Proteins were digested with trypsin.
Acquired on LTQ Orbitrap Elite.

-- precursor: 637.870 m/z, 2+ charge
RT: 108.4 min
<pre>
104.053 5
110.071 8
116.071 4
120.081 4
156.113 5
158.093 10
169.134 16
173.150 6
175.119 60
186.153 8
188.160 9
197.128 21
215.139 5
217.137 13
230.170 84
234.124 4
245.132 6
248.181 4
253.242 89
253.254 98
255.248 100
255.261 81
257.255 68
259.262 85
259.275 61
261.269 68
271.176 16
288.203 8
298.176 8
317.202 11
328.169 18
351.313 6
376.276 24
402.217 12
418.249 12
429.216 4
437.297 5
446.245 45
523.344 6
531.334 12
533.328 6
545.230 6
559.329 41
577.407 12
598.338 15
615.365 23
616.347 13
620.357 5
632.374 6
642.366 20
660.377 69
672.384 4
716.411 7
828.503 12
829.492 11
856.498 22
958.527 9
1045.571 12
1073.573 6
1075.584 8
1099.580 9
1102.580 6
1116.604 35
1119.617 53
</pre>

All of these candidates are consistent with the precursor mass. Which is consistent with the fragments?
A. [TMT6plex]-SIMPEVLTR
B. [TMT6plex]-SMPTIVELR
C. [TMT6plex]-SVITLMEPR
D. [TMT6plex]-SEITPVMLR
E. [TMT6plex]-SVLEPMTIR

D fits best.

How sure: 0.99
Annotation:
- y1 +R, 175.119
- y2 +L, 288.203
- y5 +PVM, 615.365
- y6 +T, 716.411
- y7 +I, 829.492
- b1 +[TMT6plex]-S, 317.202
- b2 +E, 446.245
- b3 +I, 559.329
- b4 +T, 660.377
- b6 +PV, 856.498
- y1-NH3, 158.093
- y2-NH3, 271.176
- y3-NH3, 402.217
- y5-NH3, 598.338
- b4-H2O, 642.366
- a2, 418.249
- a3, 531.334
- a6, 828.503
- int TPV, 298.176
- int PVM, 328.169
- int TPVM, 429.216
- imm(M), 104.053
- whole tag, 230.170